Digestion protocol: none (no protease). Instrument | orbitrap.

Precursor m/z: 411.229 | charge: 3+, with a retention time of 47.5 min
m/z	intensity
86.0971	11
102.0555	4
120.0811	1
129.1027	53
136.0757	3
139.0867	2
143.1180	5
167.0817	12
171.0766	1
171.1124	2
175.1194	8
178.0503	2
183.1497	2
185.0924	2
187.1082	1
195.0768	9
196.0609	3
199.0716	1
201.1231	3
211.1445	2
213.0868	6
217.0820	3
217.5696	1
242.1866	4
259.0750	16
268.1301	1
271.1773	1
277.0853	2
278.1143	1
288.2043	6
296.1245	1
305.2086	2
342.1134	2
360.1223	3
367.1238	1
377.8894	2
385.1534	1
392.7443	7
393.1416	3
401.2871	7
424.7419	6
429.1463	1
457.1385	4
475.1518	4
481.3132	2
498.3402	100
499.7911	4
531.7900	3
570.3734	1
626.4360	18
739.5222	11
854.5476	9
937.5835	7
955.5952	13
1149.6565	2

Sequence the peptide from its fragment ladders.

The precursor sits at m/z 411.229 with charge 3+, so the neutral mass is 1230.665 Da.

y series | from C-terminus | start H2O + H+ (19.018):
y1 175.1194: +156.1016 = R
y2 288.2043: +113.0849 = L/I
y3 401.2871: +113.0828 = L/I
y4 498.3402: +97.0531 = P
y5 626.4360: +128.0958 = K
y6 739.5222: +113.0862 = L/I
y7 854.5476: +115.0254 = D
y8 955.5952: +101.0476 = T
End of the y ladder to MH+: 276.08 = a gap that may be E + M(+15.99) (this step gives no order)

Reading, N- to C-terminus: <276.08>TDLKPLLR (unresolved stretches are given as masses). I and L are not distinguished.

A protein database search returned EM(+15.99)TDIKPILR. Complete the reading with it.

276.08: EM(+15.99), 276.078 by calculation
Its calculated mass is 1230.664 Da, and the precursor gives 1230.665.

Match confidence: 99%
Fragment matches:
498.3402 y4
626.4360 y5
259.0750 b2-H2O
955.5952 y8
86.0971 imm L/I
739.5222 y6
854.5476 y7
175.1194 y1
401.2871 y3
937.5835 y8-H2O
288.2043 y2
213.0868 b2-CH4SO
475.1518 b4-H2O
242.1866 internal IK
102.0555 a1
360.1223 b3-H2O
217.0820 internal TD
481.3132 y4-NH3
183.1497 internal PI-CO
211.1445 internal PI
305.2086 y5-NH3(2+)
277.0853 b2
199.0716 internal TD-H2O
271.1773 y2-NH3